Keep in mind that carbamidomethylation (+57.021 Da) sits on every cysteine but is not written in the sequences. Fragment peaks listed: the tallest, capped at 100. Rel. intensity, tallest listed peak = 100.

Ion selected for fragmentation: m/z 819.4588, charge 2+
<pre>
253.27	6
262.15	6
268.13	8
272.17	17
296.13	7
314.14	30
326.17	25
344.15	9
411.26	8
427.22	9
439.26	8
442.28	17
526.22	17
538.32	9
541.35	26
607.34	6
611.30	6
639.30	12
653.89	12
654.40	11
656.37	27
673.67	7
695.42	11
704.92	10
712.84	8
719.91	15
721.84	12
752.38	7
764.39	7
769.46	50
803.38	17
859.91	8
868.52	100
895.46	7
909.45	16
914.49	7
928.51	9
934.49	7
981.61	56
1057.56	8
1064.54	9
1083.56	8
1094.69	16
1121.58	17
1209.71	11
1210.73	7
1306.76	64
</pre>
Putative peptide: ETTPDLIVLDVGLPR, probability 99%
Molecular formula: C73H124N18O24
Explained intensity: 67%
Bond coverage: 10 of 14
Fragment assignments: {"272.17": "y2", "314.14": "b3-H2O", "326.17": "int. PDL", "427.22": "int. TPDL", "439.26": "int. PDLI", "442.28": "y4", "526.22": "b5-H2O", "538.32": "int. PDLIV", "541.35": "y5", "639.30": "b6-H2O", "653.89": "y12++", "656.37": "y6", "752.38": "b7-H2O", "769.46": "y7", "868.52": "y8", "981.61": "y9", "1094.69": "y10", "1209.71": "y11", "1306.76": "y12"}

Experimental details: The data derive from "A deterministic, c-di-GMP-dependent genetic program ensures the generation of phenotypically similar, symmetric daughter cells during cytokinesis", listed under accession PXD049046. Source species: Myxococcus xanthus. Recorded for this sample: material: cells; treatment: biotin 100 µM and cephalexin 35 µg/ml; time: 4 h; medium: 1% CTT liquid medium; extract: streptavidin enrichment of biotinylated proteins, on-bead tryptic digest. Proteins were digested with trypsin. Instrument used: Orbitrap Exploris 480. Fragmentation used: HCD.